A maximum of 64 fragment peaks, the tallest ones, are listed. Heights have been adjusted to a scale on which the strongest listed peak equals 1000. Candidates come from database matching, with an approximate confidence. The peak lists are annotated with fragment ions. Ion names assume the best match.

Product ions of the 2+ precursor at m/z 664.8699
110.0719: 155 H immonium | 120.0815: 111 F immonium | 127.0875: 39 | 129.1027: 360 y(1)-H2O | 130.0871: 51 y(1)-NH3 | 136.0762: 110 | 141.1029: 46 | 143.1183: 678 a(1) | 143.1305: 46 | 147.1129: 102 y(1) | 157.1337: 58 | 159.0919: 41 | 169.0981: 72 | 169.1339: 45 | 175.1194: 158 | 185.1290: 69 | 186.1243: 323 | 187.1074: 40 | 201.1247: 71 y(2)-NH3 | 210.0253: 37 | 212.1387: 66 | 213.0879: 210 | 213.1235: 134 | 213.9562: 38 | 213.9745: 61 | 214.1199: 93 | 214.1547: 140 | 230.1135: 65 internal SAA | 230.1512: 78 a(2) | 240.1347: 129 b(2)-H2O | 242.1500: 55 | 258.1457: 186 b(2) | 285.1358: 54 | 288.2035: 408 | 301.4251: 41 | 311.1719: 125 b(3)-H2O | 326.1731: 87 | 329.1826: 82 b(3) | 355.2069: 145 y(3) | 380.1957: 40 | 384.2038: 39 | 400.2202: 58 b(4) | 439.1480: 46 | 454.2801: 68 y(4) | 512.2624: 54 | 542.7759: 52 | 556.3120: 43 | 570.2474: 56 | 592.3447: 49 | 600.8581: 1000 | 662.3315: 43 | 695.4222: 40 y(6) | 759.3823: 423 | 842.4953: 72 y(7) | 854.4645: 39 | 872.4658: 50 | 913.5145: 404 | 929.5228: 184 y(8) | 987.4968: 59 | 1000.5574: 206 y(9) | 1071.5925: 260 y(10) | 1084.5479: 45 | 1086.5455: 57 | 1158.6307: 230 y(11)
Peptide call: [+57.0215]-LSAASFQIVHAK
Probability correct: 80%
Competing matches: -

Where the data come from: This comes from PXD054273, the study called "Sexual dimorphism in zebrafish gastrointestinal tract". The biological source of the sample is Danio rerio. Experimental condition: material: gastrointestinal tract. Digestion protease: trypsin. Fragmentation was carried out by HCD, with Q Exactive HF as the instrument.